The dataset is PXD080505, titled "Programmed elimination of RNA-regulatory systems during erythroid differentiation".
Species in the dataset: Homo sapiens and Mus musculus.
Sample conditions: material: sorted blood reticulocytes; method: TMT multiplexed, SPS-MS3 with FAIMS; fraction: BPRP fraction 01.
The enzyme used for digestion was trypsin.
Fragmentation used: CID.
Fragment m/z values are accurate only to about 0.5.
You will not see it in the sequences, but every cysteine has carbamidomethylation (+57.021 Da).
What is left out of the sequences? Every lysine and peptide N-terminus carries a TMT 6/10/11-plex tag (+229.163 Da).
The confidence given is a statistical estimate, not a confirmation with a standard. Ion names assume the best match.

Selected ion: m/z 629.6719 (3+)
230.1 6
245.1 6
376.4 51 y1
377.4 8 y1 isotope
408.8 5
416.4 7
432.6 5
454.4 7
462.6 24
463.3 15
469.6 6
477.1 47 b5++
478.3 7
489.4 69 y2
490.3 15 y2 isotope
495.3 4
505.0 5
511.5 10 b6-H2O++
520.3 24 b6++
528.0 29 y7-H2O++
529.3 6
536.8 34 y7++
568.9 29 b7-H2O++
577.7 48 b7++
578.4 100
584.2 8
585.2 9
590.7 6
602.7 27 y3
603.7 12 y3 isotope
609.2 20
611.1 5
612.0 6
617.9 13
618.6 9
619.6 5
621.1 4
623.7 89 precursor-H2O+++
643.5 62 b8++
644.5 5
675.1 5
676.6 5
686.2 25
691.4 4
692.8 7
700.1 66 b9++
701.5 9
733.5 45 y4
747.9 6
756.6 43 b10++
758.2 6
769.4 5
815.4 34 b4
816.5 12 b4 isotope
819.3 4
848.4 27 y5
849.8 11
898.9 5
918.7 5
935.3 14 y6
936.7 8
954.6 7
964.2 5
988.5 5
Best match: WFHDHSDMLLK (firm, 99%)
Chemical formula: C82[13C]8H133N19[15N]2O21S | Calculated mass: 1885.9915 Da | Error: +1.3 ppm | Intensity explained: 66% | Bonds covered: 7 of 10 | Protein match: E3 ubiquitin-protein ligase RNF213 (Rnf213, E9Q555) | Location: 2611-2621 | Taxon: Mus musculus | Observed mass: 1885.994 Da